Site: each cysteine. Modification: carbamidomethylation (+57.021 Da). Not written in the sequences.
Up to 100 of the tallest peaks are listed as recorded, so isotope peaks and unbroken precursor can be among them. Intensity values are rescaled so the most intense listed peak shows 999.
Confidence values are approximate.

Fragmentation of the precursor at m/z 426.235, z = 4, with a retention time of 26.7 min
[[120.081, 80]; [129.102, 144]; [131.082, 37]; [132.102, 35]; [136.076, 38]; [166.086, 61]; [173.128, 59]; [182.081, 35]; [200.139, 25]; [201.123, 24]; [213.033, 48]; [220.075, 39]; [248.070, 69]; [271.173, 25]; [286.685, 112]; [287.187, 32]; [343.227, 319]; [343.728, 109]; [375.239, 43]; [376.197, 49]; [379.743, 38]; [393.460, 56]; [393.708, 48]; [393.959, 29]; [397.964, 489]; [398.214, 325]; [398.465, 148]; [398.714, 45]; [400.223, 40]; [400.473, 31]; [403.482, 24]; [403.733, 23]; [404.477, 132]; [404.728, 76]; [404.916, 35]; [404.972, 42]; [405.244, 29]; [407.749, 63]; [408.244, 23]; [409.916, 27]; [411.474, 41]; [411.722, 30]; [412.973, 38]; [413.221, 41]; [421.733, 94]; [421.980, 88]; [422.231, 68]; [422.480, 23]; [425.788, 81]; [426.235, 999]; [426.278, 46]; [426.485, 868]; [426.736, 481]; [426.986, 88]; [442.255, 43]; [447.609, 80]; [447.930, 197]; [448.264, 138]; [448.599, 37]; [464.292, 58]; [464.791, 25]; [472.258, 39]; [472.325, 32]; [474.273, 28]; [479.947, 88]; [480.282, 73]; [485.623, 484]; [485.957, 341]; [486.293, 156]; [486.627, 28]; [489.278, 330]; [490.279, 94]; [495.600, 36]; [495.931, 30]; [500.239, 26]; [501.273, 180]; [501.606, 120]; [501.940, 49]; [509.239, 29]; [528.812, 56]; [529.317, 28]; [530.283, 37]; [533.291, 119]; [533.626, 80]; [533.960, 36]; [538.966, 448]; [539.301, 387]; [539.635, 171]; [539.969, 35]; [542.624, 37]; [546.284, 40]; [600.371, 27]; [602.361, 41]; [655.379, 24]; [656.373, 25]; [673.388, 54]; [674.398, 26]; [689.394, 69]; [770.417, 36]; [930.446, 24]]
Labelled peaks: 132.102 -> y(1), 220.075 -> a(2), 248.070 -> b(2), 271.173 -> y(2)-NH3, 343.227 -> y(6)²⁺, 343.728 -> y(6)²⁺ 13C, 404.477 -> y(13)⁴⁺, 404.728 -> y(13)⁴⁺ 13C, 407.749 -> y(7)²⁺, 421.733 -> p-H2O⁴⁺, 421.980 -> p-NH3⁴⁺, 422.231 -> p-NH3⁴⁺ 13C, 422.480 -> p-NH3⁴⁺ 13C2, 426.235 -> p⁴⁺, 426.485 -> p⁴⁺ 13C, 426.736 -> p⁴⁺ 13C2, 426.986 -> p⁴⁺ 13C3, 447.609 -> y(11)³⁺, 464.292 -> y(8)²⁺, 464.791 -> y(8)²⁺ 13C, 472.325 -> y(4), 485.623 -> y(12)³⁺, 485.957 -> y(12)³⁺ 13C, 486.293 -> y(12)³⁺ 13C2, 486.627 -> y(12)³⁺ 13C3, 500.239 -> b(8)-H2O²⁺, 509.239 -> b(8)²⁺, 528.812 -> y(9)²⁺, 529.317 -> y(9)²⁺ 13C, 538.966 -> y(13)³⁺, 539.301 -> y(13)³⁺ 13C, 539.635 -> y(13)³⁺ 13C2, 539.969 -> y(13)³⁺ 13C3
Proposed sequence: SCNKREIEGRAIRL
Conf.: 0.99
Matched intensity: 56%
Backbone bonds with an ion: 9 of 13
Source protein: Nucleolin (NCL, P19338)
Location: 542-555
Organism: Homo sapiens
Specificity: one end was not made by the enzyme

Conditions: The specimen is from Homo sapiens. Sample conditions: strain: HEK 293T; extract: chymotrypsin digest. The sample was digested using chymotrypsin. Spectra were acquired by HCD fragmentation; the instrument was Q Exactive.